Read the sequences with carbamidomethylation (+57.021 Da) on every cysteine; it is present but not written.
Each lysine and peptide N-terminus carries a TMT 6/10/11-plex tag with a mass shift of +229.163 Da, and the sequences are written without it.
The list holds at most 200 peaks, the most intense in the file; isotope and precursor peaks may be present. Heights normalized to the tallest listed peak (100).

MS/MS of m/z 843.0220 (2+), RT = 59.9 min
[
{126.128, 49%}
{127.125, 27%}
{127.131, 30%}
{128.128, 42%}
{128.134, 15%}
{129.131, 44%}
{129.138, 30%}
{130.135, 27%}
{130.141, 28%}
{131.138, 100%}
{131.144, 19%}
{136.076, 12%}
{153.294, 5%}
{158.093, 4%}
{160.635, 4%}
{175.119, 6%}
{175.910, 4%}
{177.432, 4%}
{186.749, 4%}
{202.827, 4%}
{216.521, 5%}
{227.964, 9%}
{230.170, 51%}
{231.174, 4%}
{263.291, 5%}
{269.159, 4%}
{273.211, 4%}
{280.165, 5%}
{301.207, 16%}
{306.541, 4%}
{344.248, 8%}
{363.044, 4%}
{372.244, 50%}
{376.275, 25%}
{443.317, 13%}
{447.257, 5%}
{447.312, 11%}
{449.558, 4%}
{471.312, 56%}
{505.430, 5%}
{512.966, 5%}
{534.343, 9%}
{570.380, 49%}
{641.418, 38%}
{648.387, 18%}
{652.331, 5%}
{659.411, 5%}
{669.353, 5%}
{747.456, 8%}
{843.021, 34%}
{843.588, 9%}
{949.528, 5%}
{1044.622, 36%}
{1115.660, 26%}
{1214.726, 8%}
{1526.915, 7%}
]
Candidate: AAVVAPSLVNSAK - near certain
Modified residues: only the fixed ones; Formula: C70[13C]8H135N17[15N]2O21; Precursor error: +0.3 ppm; Matched intensity: 86%; Cleavages seen: 10 of 12; Species: Drosophila melanogaster; Order not fixed by the main ion series: P6-L8
Ions assigned: 126.128 tag reporter | 127.125 tag reporter | 127.131 tag reporter | 128.128 tag reporter | 128.134 tag reporter | 129.131 tag reporter | 129.138 tag reporter | 130.135 tag reporter | 130.141 tag reporter | 131.138 tag reporter | 131.144 tag reporter | 230.170 intact tag | 231.174 intact tag 13C | 273.211 a1 | 301.207 b1 | 344.248 a2 | 372.244 b2 | 376.275 y1 | 443.317 a3 | 447.312 y2 | 471.312 b3 | 534.343 y3 | 570.380 b4 | 641.418 b5 | 648.387 y4 | 747.456 y5 | 843.021 precursor 2+ | 1044.622 y8 | 1115.660 y9 | 1214.726 y10

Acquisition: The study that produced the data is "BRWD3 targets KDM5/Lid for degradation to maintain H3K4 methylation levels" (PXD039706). The sample originates from Drosophila melanogaster. Sample conditions: material: embryos; time: 18-24 h after egg laying; extract: anti-HA immunoprecipitation; mixed conditions: BRWD3-HA IP and Oregon-R control IP, 3 replicates each. The protease used was trypsin. How were the spectra acquired? On Orbitrap Fusion, using HCD.